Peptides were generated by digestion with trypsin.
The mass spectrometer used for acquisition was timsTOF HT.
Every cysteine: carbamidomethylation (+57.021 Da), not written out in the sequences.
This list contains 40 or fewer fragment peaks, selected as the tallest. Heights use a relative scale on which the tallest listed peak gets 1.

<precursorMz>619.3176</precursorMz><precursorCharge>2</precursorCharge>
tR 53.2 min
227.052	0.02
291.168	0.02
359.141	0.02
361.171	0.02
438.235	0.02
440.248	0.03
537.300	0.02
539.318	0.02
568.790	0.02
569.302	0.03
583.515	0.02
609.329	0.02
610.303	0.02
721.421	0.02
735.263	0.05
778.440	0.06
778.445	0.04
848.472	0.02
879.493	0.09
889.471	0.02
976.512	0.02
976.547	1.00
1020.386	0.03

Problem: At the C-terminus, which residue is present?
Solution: That is lysine (K).

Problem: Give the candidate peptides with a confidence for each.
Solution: TCPTGAIVFGSK
Chance of being right: 0.99
Competing matches: -

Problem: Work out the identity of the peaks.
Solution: 291.168 = y3, 438.235 = y4, 537.300 = y5, 721.421 = y7, 778.445 = y8, 879.493 = y9, 440.248 = y9++, 976.547 = y10, 568.790 = y11++, 359.141 = b3, 610.303 = parent-H2O++, 539.318 = PTGAIV internal

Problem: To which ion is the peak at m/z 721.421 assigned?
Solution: That's y7 at m/z 721.421, in other words the last 7 residues (AIVFGSK), charge 1+.